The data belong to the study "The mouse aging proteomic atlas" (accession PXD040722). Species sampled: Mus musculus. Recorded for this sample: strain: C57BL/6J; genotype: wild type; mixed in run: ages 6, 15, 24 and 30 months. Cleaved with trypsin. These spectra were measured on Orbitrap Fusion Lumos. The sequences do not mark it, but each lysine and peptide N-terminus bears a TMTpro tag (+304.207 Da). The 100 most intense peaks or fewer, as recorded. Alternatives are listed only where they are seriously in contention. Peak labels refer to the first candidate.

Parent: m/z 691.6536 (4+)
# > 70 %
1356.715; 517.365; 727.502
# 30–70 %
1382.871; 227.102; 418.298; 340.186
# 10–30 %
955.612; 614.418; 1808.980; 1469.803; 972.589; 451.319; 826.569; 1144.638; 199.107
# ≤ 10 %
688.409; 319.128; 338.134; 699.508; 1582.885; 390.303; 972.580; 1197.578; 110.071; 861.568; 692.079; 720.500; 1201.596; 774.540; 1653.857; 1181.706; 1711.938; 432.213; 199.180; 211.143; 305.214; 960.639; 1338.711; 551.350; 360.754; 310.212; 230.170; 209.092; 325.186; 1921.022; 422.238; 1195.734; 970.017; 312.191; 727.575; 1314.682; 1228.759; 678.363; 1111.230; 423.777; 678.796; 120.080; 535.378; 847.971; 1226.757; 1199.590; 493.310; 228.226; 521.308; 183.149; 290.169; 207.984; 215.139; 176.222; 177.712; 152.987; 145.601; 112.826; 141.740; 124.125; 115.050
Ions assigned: y9+ = 1356.72, b2+ = 517.37, b4+ = 727.50, int(EP) = 227.10, b1+ = 418.30, int(PEI) = 340.19, b6+ = 955.61, b3+ = 614.42, y13+ = 1808.98, y10+ = 1469.80, y5+ = 972.59, b5+ = 826.57, y7+ = 1144.64, int(EP-CO) = 199.11, a4+ = 699.51, y11+ = 1582.89, a1+ = 390.30, Imm-H = 110.07, y3+ = 720.50, b8+ = 1181.71, y12+ = 1711.94, int(PI) = 211.14, intact tag = 305.21, y9-H2O+ = 1338.71, y3++ = 360.75, int(VPI) = 310.21, int(EP-H2O) = 209.09, int(PI-CO) = 183.15
Peptide call: IVPIVEPEILPDGDHDLKR 99%
PTMs: only the fixed ones
Mass error: +0.9 ppm
Matched intensity: 69%
Cleavages seen: 13 of 18
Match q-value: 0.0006
Specificity: one end was not made by the enzyme
Residues whose order the peaks leave open: P11-D12, G13-D14, H15-D16, L17-R19